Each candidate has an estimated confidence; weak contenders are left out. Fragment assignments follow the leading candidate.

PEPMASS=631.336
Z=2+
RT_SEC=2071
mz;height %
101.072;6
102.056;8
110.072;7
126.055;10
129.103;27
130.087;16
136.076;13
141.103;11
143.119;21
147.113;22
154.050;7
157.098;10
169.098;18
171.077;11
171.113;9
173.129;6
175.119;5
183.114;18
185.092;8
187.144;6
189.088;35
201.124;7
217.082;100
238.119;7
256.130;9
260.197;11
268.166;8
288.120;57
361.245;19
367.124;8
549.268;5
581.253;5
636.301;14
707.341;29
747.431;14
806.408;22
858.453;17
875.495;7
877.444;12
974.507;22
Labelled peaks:
| m/z | ion |
|---|---|
| 147.113 | y1+ +K |
| 260.197 | y2+ +L |
| 549.268 | y4+ +C(+57.02)E |
| 636.301 | y5+ +S |
| 707.341 | y6+ +A |
| 806.408 | y7+ +V |
| 877.444 | y8+ +A |
| 974.507 | y9+ +P |
| 201.124 | b2+ +IS |
| 129.103 | y1-H2O+ |
| 130.087 | y1-NH3+ |
| 183.114 | b2-H2O+ |
| 173.129 | a2+ |
| 238.119 | int. SPA-H2O |
| 256.130 | int. SPA |
| 268.166 | int. PAV |
| 102.056 | Imm-E |
Likeliest peptide: ISSPAVASC(+57.02)ELK
Certainty: 90%
Alternatives: none found
Calculated monoisotopic mass: 1260.6384 Da | Bonds covered: 9 of 11 | Protein match: Uncharacterized protein (HMPREF9195_00267, A0AA87NRT7) | Stretches of unproven order: I1-S2, C9-E10

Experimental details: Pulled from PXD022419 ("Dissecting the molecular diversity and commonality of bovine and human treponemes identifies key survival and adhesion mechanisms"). Sample conditions: material: cell pellet. Peptides were generated by digestion with trypsin. Data acquired on Q Exactive.